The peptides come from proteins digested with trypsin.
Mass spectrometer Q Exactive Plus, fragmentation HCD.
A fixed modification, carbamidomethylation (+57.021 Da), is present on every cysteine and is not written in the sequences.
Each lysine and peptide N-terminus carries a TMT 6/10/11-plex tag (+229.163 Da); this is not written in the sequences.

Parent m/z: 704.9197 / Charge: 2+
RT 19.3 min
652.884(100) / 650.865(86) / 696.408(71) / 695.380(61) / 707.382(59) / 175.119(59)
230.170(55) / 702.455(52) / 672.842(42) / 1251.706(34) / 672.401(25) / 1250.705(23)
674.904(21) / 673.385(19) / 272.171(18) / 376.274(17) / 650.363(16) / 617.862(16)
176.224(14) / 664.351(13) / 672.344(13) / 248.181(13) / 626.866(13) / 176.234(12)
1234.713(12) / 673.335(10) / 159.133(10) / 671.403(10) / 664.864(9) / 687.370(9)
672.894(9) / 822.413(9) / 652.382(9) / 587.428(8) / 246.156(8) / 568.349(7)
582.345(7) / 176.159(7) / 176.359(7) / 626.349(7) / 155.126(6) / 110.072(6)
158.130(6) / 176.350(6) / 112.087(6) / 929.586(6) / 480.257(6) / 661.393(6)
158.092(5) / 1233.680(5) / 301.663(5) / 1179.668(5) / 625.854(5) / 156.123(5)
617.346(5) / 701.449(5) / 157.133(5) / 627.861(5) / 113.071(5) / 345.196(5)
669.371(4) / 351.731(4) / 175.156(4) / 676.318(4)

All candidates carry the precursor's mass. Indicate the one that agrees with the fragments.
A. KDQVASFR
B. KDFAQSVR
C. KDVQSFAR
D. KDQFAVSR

Choose C, KDVQSFAR. b and y ions matched in the spectrum: 9 for A, 7 for B, 11 for C and 7 for D.

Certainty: 0.98
Ions assigned: 112.087 is R-NH3 immonium, 158.092 is y1-NH3, 175.119 is y1, 230.170 is intact tag, 246.156 is y2, 480.257 is y4, 582.345 is b6++, 587.428 is b1, 617.862 is b7++, 696.408 is prec-NH3++, 702.455 is b2, 707.382 is y6, 822.413 is y7, 929.586 is b4, 1234.713 is b7